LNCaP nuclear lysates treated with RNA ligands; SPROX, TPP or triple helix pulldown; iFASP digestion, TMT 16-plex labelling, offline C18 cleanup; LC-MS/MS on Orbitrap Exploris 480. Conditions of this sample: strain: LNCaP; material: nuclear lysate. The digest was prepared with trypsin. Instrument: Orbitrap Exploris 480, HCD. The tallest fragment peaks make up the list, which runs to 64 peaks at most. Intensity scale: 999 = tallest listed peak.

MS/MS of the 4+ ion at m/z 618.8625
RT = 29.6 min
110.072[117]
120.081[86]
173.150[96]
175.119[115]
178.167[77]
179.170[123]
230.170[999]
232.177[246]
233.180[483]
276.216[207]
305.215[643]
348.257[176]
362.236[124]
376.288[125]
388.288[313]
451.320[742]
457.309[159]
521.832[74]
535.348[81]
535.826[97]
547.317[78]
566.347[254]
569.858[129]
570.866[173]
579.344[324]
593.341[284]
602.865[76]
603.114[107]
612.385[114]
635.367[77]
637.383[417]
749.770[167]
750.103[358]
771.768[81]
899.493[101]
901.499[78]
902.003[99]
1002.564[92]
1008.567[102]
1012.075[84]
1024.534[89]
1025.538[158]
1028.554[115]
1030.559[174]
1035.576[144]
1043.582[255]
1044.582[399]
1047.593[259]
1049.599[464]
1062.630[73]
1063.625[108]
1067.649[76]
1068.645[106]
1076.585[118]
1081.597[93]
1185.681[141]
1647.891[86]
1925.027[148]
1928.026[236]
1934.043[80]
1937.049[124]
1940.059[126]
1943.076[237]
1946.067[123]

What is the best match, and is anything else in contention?
(+304.21)-GK(+304.21)FEDM(+15.99)AK(+304.21)ADK(+304.21) 99%

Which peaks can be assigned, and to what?
F immonium	120.081
intact tag	305.215
b1	362.236
y1	451.320
y4++	535.348
b4++	535.826
y2	566.347
y5++	570.866
b5++	593.341
precursor-CH4SO++++	602.865
precursor-CH4SO++++ isotope	603.114
y3	637.383
b10-H2O++	1002.564
y10-NH3++	1047.593
b5	1185.681

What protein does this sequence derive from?
High mobility group protein B1 (HMGB1, P09429), residues 58 to 68 (not unique: other genes encoding it, 2).

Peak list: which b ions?
b1, b4 and b5.

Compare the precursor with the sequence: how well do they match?
By calculation the m/z is 618.8623, which means an error of +0.4 ppm.